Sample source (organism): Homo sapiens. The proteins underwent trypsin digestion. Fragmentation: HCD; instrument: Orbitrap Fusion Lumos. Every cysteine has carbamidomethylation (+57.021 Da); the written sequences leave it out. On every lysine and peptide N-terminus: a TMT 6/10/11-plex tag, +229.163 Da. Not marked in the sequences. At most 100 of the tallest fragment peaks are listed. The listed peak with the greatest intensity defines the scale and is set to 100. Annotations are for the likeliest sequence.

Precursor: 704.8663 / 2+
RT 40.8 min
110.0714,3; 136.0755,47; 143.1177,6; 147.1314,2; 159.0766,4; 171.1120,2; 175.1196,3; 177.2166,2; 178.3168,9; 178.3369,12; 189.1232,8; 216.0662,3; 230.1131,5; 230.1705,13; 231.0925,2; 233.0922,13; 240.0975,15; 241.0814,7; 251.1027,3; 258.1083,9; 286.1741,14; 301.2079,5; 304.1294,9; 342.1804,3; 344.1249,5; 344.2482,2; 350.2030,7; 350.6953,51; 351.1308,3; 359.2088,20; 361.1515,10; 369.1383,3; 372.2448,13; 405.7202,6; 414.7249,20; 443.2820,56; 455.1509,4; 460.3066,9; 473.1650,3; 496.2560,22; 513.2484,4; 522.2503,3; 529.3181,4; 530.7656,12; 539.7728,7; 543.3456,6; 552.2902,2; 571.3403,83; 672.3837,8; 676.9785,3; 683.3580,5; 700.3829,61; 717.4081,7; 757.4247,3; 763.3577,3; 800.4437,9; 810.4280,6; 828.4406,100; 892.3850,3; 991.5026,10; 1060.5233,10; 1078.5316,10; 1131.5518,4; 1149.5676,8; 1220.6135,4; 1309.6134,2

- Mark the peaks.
  - 189.12: y2 +VA
- 301.21: b1 +A
- 372.24: b2 +A
- 443.28: b3 +A
- 571.34: b4 +Q
- 700.38: b5 +E
- 828.44: b6 +Q
- 991.50: b7 +Y
- 1078.53: b8 +S
- 1149.57: b9 +A
- 1220.61: b10 +A
- 171.11: y2-18
- 683.36: b5-17
- 810.43: b6-18
- 1060.52: b8-18
- 344.25: a2
- 543.35: a4
- 672.38: a5
- 800.44: a6
- 159.08: int. SA
- 230.11: int. SAA
- 233.09: int. YS-18
- 240.10: int. QE-18
- 251.10: int. YS
- 258.11: int. QE
- 136.08: imm(Y)
- 230.17: tag ion

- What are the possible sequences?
  1. AAAQEQYSAAVA (very high)